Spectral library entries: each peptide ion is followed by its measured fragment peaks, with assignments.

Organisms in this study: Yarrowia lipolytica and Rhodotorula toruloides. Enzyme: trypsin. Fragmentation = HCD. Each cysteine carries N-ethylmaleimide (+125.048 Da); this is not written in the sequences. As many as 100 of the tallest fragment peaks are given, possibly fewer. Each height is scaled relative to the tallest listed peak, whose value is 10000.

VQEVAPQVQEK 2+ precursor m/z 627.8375
110.07, Intensität 1685
114.17, Intensität 263
114.18, Intensität 135
117.10, Intensität 1251
129.10, Intensität 272 <y1-H2O>
130.09, Intensität 253 <y1-NH3>
136.05, Intensität 2064
136.07, Intensität 283
141.10, Intensität 171
143.12, Intensität 189
154.24, Intensität 175
175.12, Intensität 199
178.32, Intensität 580
186.45, Intensität 194
193.07, Intensität 158
194.08, Intensität 331
200.14, Intensität 323 <a2>
206.32, Intensität 200
211.11, Intensität 1859 <b2-NH3>
221.14, Intensität 1681
226.12, Intensität 633 <internal-PQ>
228.11, Intensität 200
228.13, Intensität 5273 <b2>
229.12, Intensität 266 <internal-EV>
239.15, Intensität 883
240.13, Intensität 299
241.08, Intensität 268
249.13, Intensität 2023
258.11, Intensität 756 <internal-QE>
267.14, Intensität 2267
284.20, Intensität 219
318.23, Intensität 379
325.19, Intensität 336 <internal-PQV>
340.11, Intensität 219
340.15, Intensität 950 <b3-NH3>
357.18, Intensität 3762 <b3>
362.22, Intensität 683
364.70, Intensität 346 <y6^2>
367.17, Intensität 217
367.80, Intensität 219
368.19, Intensität 275
380.23, Intensität 964
386.20, Intensität 264 <y3-H2O>
387.19, Intensität 484 <y3-NH3>
400.22, Intensität 239 <y7^2>
404.21, Intensität 707 <y3>
411.19, Intensität 432
428.21, Intensität 547 <internal-QEVA>
453.25, Intensität 479 <internal-PQVQ>
456.24, Intensität 894 <b4>
482.26, Intensität 300
503.28, Intensität 930 <y4>
507.24, Intensität 316
527.28, Intensität 373 <b5>
549.64, Intensität 521
569.30, Intensität 1541 <y10-H2O^2>
572.00, Intensität 203
578.31, Intensität 362 <y10^2>
582.29, Intensität 364 <internal-PQVQE>
610.31, Intensität 395
619.32, Intensität 270 <p-NH3^2>
631.34, Intensität 289 <y5>
641.28, Intensität 250
693.35, Intensität 306
706.33, Intensität 254
711.37, Intensität 316 <y6-NH3>
728.39, Intensität 8140 <y6>
752.40, Intensität 325
782.65, Intensität 212
799.43, Intensität 5762 <y7>
810.44, Intensität 253
856.41, Intensität 390
874.43, Intensität 5410
898.50, Intensität 3630 <y8>
943.45, Intensität 408
987.51, Intensität 4141
1009.53, Intensität 1106 <y9-H2O>
1027.54, Intensität 10000 <y9>
1100.60, Intensität 1125
1100.85, Intensität 273
1126.56, Intensität 853
1138.58, Intensität 1143 <y10-NH3>
Posterior probability: 0.99

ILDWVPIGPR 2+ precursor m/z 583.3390
110.06, Intensität 270
110.07, Intensität 515
120.08, Intensität 405
129.10, Intensität 125
136.04, Intensität 116
136.08, Intensität 145
142.12, Intensität 142
147.11, Intensität 141
159.09, Intensität 614 <W immonium>
170.09, Intensität 331
171.08, Intensität 145
171.11, Intensität 141 <internal-IG>
175.12, Intensität 124 <y1>
178.32, Intensität 423
183.15, Intensität 170
187.14, Intensität 147
199.18, Intensität 4810 <a2>
199.20, Intensität 155
215.14, Intensität 160
227.18, Intensität 1857 <b2>
239.11, Intensität 182
270.17, Intensität 244 <y5^2>
274.12, Intensität 374 <internal-DW-CO>
284.13, Intensität 136
286.15, Intensität 131 <internal-WV>
302.11, Intensität 579 <internal-DW>
312.16, Intensität 199 <y3-NH3>
325.19, Intensität 121
329.19, Intensität 334 <y3>
342.14, Intensität 218
342.20, Intensität 1628 <b3>
372.27, Intensität 157
397.20, Intensität 137
401.18, Intensität 672 <internal-DWV>
415.20, Intensität 682 <internal-LDW>
465.28, Intensität 224
470.20, Intensität 118
470.27, Intensität 3313
486.27, Intensität 153
489.21, Intensität 146
500.29, Intensität 769 <a4>
510.73, Intensität 132
514.27, Intensität 862 <internal-LDWV>
522.31, Intensität 225 <y5-NH3>
528.28, Intensität 760 <b4>
539.25, Intensität 100
539.33, Intensität 8804 <y5>
555.36, Intensität 284
573.81, Intensität 189
574.29, Intensität 250
599.35, Intensität 386 <a5>
627.35, Intensität 484 <b5>
638.40, Intensität 2449 <y6>
700.31, Intensität 250
701.29, Intensität 179
823.44, Intensität 213
824.48, Intensität 2866 <y7>
825.49, Intensität 286
938.44, Intensität 219
939.51, Intensität 10000 <y8>
950.49, Intensität 158
994.50, Intensität 223
995.50, Intensität 305
1051.50, Intensität 185
1052.59, Intensität 1488 <y9>
Posterior probability: 0.99

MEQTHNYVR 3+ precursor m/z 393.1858
110.07, Intensität 3762 <H immonium>
112.09, Intensität 410 <R-NH3 immonium>
122.06, Intensität 482
129.07, Intensität 1566
136.07, Intensität 828 <Y immonium>
140.07, Intensität 420
158.09, Intensität 608 <y1-NH3>
158.96, Intensität 431
174.98, Intensität 621
175.12, Intensität 4347 <y1>
176.93, Intensität 615
176.97, Intensität 932
178.31, Intensität 775
178.33, Intensität 530
184.11, Intensität 477
188.07, Intensität 2040
194.94, Intensität 5777
196.94, Intensität 2308
212.10, Intensität 896
216.98, Intensität 416
233.09, Intensität 2436 <a2>
234.99, Intensität 549
239.11, Intensität 819 <internal-TH>
240.10, Intensität 1974 <internal-EQ-H2O>
250.12, Intensität 436
254.95, Intensität 1491
257.16, Intensität 474 <y2-NH3>
258.11, Intensität 675 <internal-EQ>
261.09, Intensität 723 <b2>
264.97, Intensität 773
272.96, Intensität 856
274.19, Intensität 1490 <y2>
276.13, Intensität 951
282.92, Intensität 531
288.85, Intensität 502
296.91, Intensität 1198
296.94, Intensität 1585
314.84, Intensität 448
314.92, Intensität 1346
314.96, Intensität 1034
315.01, Intensität 1662
316.91, Intensität 430
320.86, Intensität 1920
323.91, Intensität 455
324.12, Intensität 473
330.84, Intensität 600
332.85, Intensität 901
332.92, Intensität 913
332.96, Intensität 577
338.90, Intensität 759
338.94, Intensität 432
341.15, Intensität 817
341.92, Intensität 494
344.68, Intensität 4560 <y5^2>
348.85, Intensität 845
348.99, Intensität 778
349.04, Intensität 436
350.15, Intensität 630
350.93, Intensität 494
354.97, Intensität 1024
356.91, Intensität 10000
362.85, Intensität 646
364.68, Intensität 540
364.85, Intensität 8066
364.99, Intensität 401
371.93, Intensität 434
374.92, Intensität 5068
377.18, Intensität 1327 <internal-NYV>
383.00, Intensität 532
386.20, Intensität 505 <y6-H2O^2>
395.20, Intensität 2886 <y6^2>
410.88, Intensität 667
410.94, Intensität 2684
410.99, Intensität 3061
428.89, Intensität 684
432.21, Intensität 536
433.20, Intensität 456
437.25, Intensität 3879 <y3>
441.22, Intensität 849
442.20, Intensität 1253
447.01, Intensität 396
450.23, Intensität 3747 <y7-H2O^2>
450.72, Intensität 3606 <y7-NH3^2>
464.72, Intensität 489
478.20, Intensität 687
497.23, Intensität 454
497.72, Intensität 538
505.74, Intensität 1744
506.24, Intensität 2938
514.75, Intensität 9103 <y8-H2O^2>
515.24, Intensität 485 <y8-NH3^2>
523.76, Intensität 2515 <y8^2>
528.75, Intensität 492
534.27, Intensität 675 <y4-NH3>
551.30, Intensität 9402 <y4>
592.24, Intensität 606
671.33, Intensität 605 <y5-NH3>
688.35, Intensität 5645 <y5>
755.31, Intensität 692
789.40, Intensität 5363 <y6>
Posterior probability: 0.99

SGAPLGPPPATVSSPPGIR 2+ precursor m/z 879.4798
115.09, Intensität 217
126.05, Intensität 111
127.09, Intensität 280 <internal-GP-CO>
130.96, Intensität 126
136.07, Intensität 311
141.74, Intensität 197
148.08, Intensität 102
155.08, Intensität 269 <internal-GP>
169.10, Intensität 107 <internal-AP>
175.12, Intensität 293 <y1>
178.31, Intensität 117
178.32, Intensität 210
183.15, Intensität 598 <internal-PL-CO>
211.14, Intensität 442 <internal-PL>
216.10, Intensität 248 <b3>
252.13, Intensität 134 <internal-GPP>
268.16, Intensität 627 <internal-PLG>
273.12, Intensität 133
284.16, Intensität 274
313.15, Intensität 729 <b4>
339.20, Intensität 100 <internal-GAPL>
341.18, Intensität 281
355.20, Intensität 205
363.20, Intensität 163 <internal-PPPA>
365.22, Intensität 153 <internal-PLGP>
370.17, Intensität 165
398.24, Intensität 401 <a5>
408.22, Intensität 189 <b5-H2O>
412.22, Intensität 111
426.23, Intensität 623 <b5>
437.25, Intensität 130
442.28, Intensität 156 <y4>
455.26, Intensität 787 <a6>
465.24, Intensität 848 <b6-H2O>
483.26, Intensität 1815 <b6>
522.30, Intensität 141 <y5-NH3>
539.33, Intensität 1407 <y5>
541.30, Intensität 353 <y11^2>
552.31, Intensität 270 <a7>
562.30, Intensität 156 <b7-H2O>
580.31, Intensität 562 <b7>
589.83, Intensität 2262 <y12^2>
626.36, Intensität 372 <y6>
629.35, Intensität 186 <y13-H2O^2>
638.36, Intensität 10000 <y13^2>
657.86, Intensität 180 <y14-H2O^2>
666.87, Intensität 2854 <y14^2>
677.36, Intensität 182 <b8>
713.39, Intensität 1313 <y7>
723.42, Intensität 176 <y15^2>
728.40, Intensität 415
737.39, Intensität 109
762.93, Intensität 432 <y16-H2O^2>
771.94, Intensität 9556 <y16^2>
807.45, Intensität 1136 <y17^2>
812.46, Intensität 653 <y8>
830.48, Intensität 118
870.48, Intensität 314 <p-H2O^2>
913.51, Intensität 622 <y9>
984.55, Intensität 204 <y10>
994.94, Intensität 124
1004.54, Intensität 102
1045.56, Intensität 254 <b12>
1051.48, Intensität 138
1081.33, Intensität 119
1081.60, Intensität 1975 <y11>
1101.59, Intensität 103
1178.65, Intensität 4192 <y12>
1178.96, Intensität 138
1201.63, Intensität 113
1206.53, Intensität 123
1219.62, Intensität 170 <b14>
1257.68, Intensität 116
1258.66, Intensität 110
1275.70, Intensität 7559 <y13>
1332.73, Intensität 4417 <y14>
1364.60, Intensität 102
1445.81, Intensität 777 <y15>
1542.86, Intensität 169 <y16>
Posterior probability: 0.99

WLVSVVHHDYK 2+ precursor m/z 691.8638
110.07, Intensität 612 <H immonium>
120.08, Intensität 385
120.40, Intensität 401
126.05, Intensität 430
129.10, Intensität 1243 <y1-H2O>
130.06, Intensität 647
130.09, Intensität 605 <y1-NH3>
136.08, Intensität 1012 <Y immonium>
139.86, Intensität 425
147.11, Intensität 1252 <y1>
159.09, Intensität 1762 <W immonium>
162.03, Intensität 440
166.89, Intensität 448
170.06, Intensität 608
178.31, Intensität 903
178.33, Intensität 528
183.11, Intensität 608
197.27, Intensität 464
200.14, Intensität 604
201.07, Intensität 873
201.12, Intensität 637
207.11, Intensität 546
220.08, Intensität 676
227.02, Intensität 469
255.15, Intensität 2563
272.17, Intensität 8651 <a2>
283.14, Intensität 629
300.17, Intensität 6876 <b2>
304.29, Intensität 583
305.87, Intensität 648
310.18, Intensität 3198 <y2>
345.22, Intensität 585
360.99, Intensität 608
399.24, Intensität 952 <b3>
468.26, Intensität 798 <b4-H2O>
486.27, Intensität 706 <b4>
492.75, Intensität 870 <y8^2>
542.28, Intensität 3922 <y9^2>
562.26, Intensität 1659 <y4>
598.83, Intensität 2024 <y10^2>
674.34, Intensität 732
677.37, Intensität 608
682.86, Intensität 1207 <p-H2O^2>
683.35, Intensität 2694 <p-NH3^2>
699.32, Intensität 2052 <y5>
774.39, Intensität 939
798.39, Intensität 3256 <y6>
807.89, Intensität 1245
821.45, Intensität 968
897.45, Intensität 1791 <y7>
922.92, Intensität 905
984.49, Intensität 7246 <y8>
1056.52, Intensität 960
1073.55, Intensität 3349 <b9>
1083.55, Intensität 10000 <y9>
1196.65, Intensität 1235 <y10>
1236.61, Intensität 753 <b10>
Posterior probability: 0.99

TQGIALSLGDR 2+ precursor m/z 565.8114
119.08, Intensität 1531
120.08, Intensität 345
122.19, Intensität 108
129.85, Intensität 125
140.80, Intensität 140
147.11, Intensität 225
175.12, Intensität 556 <y1>
177.10, Intensität 260
178.05, Intensität 160
178.31, Intensität 326
195.08, Intensität 1235
202.12, Intensität 391 <a2>
205.10, Intensität 173
212.10, Intensität 502 <b2-H2O>
230.11, Intensität 3630 <b2>
235.82, Intensität 147
246.18, Intensität 258
247.24, Intensität 157
269.12, Intensität 359 <b3-H2O>
270.11, Intensität 173 <b3-NH3>
287.13, Intensität 2352 <b3>
299.17, Intensität 165 <internal-QGI>
319.14, Intensität 733
320.14, Intensität 745
327.17, Intensität 177
343.20, Intensität 217
347.17, Intensität 561 <y3>
353.18, Intensität 249
355.20, Intensität 308
360.22, Intensität 296
372.22, Intensität 1006 <a4>
382.21, Intensität 197 <b4-H2O>
391.22, Intensität 413
400.22, Intensität 449 <b4>
419.21, Intensität 474
437.22, Intensität 249
453.25, Intensität 176 <b5-H2O>
454.23, Intensität 228 <b5-NH3>
460.25, Intensität 432 <y4>
506.28, Intensität 410 <y10-H2O^2>
515.29, Intensität 180 <y10^2>
526.28, Intensität 174
530.27, Intensität 216
547.28, Intensität 2305 <y5>
556.81, Intensität 199 <p-H2O^2>
557.30, Intensität 269 <p-NH3^2>
660.37, Intensität 1813 <y6>
731.40, Intensität 6584 <y7>
844.48, Intensität 939 <y8>
883.49, Intensität 190 <y9-H2O>
901.51, Intensität 10000 <y9>
1012.54, Intensität 394 <y10-NH3>
1014.86, Intensität 164
Posterior probability: 0.99